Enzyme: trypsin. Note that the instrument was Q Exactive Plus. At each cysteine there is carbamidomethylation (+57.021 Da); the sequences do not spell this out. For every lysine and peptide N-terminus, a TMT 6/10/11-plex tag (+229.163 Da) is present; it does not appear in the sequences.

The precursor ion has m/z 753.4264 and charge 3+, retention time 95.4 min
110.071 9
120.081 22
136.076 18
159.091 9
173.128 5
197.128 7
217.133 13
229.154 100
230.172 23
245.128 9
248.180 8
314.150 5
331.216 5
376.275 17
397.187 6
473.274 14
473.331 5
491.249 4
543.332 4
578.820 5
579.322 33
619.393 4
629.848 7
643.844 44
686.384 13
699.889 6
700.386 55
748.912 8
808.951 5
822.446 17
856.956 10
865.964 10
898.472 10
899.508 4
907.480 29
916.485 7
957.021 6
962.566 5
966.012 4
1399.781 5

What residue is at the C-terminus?
L/I = leucine or isoleucine.

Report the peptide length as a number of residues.
Length: 16 residues.

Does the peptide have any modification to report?
No modification to report.

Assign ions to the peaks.
229.154	y2
700.386	b8²⁺
643.844	b7²⁺
579.322	b6²⁺
907.480	b12-H2O²⁺
230.172	intact tag
120.081	imm(F)
822.446	b10²⁺
217.133	int. PF-CO
856.956	b11-H2O²⁺
865.964	b11²⁺
245.128	int. PF
748.912	b9²⁺
916.485	b12²⁺
197.128	int. VP
957.021	b13-H2O²⁺
331.216	b1
491.249	b2
966.012	b13²⁺

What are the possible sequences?
TCPKPDELPFSTVVPL
Match probability: 0.90
Competing matches: none close